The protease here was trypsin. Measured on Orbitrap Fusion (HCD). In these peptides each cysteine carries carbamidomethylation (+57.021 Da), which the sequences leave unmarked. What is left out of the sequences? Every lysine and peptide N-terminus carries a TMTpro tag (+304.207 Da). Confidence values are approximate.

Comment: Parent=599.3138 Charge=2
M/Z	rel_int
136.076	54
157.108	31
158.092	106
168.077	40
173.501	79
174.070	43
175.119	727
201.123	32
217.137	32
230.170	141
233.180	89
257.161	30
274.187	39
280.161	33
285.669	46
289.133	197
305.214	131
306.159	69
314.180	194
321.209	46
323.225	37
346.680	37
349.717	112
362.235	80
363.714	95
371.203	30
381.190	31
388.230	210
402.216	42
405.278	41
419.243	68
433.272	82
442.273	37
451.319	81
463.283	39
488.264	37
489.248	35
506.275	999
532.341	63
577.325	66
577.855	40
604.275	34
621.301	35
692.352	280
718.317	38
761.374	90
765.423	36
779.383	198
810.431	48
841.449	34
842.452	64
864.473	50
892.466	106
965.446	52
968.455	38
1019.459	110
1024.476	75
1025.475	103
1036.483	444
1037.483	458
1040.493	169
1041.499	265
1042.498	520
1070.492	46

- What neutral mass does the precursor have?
  1196.613 Da = 2 × (m/z − 1.00728).

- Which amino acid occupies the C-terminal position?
  Arginine, R.

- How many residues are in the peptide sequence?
  It contains 8 residues.

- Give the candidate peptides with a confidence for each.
  GTNDSLMR
Probability: 99%

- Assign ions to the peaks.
  - 157.108: y1-H2O
- 158.092: y1-NH3
- 175.119: y1
- 201.123: internal SL
- 289.133: y2-NH3
- 305.214: intact tag
- 306.159: y2
- 362.235: b1
- 402.216: y3-NH3
- 419.243: y3
- 463.283: b2
- 488.264: y4-H2O
- 489.248: y4-NH3
- 506.275: y4
- 577.325: b3
- 604.275: y5-NH3
- 621.301: y5
- 692.352: b4
- 718.317: y6-NH3
- 761.374: b5-H2O
- 779.383: b5
- 864.473: a6
- 892.466: b6

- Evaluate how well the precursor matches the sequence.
  Calculated m/z: 599.3145; error: -1.1 ppm.